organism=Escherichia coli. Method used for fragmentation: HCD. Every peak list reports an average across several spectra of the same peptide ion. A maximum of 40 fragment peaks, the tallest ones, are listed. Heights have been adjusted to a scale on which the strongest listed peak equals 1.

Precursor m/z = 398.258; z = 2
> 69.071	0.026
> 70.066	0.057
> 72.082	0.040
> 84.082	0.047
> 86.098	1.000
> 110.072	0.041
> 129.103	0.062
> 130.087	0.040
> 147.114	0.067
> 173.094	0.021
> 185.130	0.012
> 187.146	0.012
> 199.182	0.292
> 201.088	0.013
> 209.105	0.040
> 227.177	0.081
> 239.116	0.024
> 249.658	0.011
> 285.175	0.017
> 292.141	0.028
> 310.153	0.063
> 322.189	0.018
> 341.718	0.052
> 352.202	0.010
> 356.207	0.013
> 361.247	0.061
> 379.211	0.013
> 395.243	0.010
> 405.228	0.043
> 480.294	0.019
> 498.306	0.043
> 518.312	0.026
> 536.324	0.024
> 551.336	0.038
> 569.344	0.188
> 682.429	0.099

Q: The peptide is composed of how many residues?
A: A total of 7 residues.

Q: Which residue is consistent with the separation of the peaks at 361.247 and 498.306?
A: The step is 137.059; histidine (H) has residue mass 137.059 and matches it.

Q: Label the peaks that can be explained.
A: immonium K-17 84.082, immonium L/I 86.098, immonium H 110.072, y1-18 129.103, y1-17 130.087, y1 147.114, internal-LA 185.130, a2 199.182, internal-AH 209.105, b2 227.177, internal-HT 239.116, y4(2+) 249.658, y5(2+) 285.175, internal-AHT-18 292.141, internal-AHT 310.153, internal-LAH 322.189, y6(2+) 341.718, internal-HTI 352.202, y3 361.247, y4-18 480.294, y4 498.306, b5-18 518.312, b5 536.324, y5-18 551.336, y5 569.344, y6 682.429

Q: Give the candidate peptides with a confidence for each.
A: ILAHTIK, very strong

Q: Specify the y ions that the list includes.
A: y1, y3, y4, y5 and y6.

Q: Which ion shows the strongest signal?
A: The ion immonium L/I gives the peak at m/z 86.098; it corresponds to the immonium ion of leucine or isoleucine.

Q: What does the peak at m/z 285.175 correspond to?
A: The peak at m/z 285.175 is the ion y5(2+), which here means the last 5 residues (AHTIK), charge 2+.